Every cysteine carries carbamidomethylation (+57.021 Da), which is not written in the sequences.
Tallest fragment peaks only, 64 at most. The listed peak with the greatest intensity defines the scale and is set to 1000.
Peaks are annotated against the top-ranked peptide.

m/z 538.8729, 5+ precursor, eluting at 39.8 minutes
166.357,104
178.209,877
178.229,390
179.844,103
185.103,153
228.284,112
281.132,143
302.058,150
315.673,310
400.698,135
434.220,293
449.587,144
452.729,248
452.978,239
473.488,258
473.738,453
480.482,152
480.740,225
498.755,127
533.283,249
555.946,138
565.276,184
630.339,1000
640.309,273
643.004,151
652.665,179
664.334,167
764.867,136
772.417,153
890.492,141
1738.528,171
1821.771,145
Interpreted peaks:
ion	m/z
y5^2+	315.67
b6-18^2+	400.70
y3	434.22
y4	533.28
b15^3+	565.28
y5	630.34
b17^3+	640.31
y7	772.42
Call: HTEK[GG]HASGGSTVHIHPQAAPVVCR - low
Measured neutral mass: 2689.328 Da

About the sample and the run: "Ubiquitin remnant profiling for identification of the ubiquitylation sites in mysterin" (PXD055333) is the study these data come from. Species: Homo sapiens. Proteolysis: trypsin. The instrument was Orbitrap Fusion Lumos, and the fragmentation method was HCD.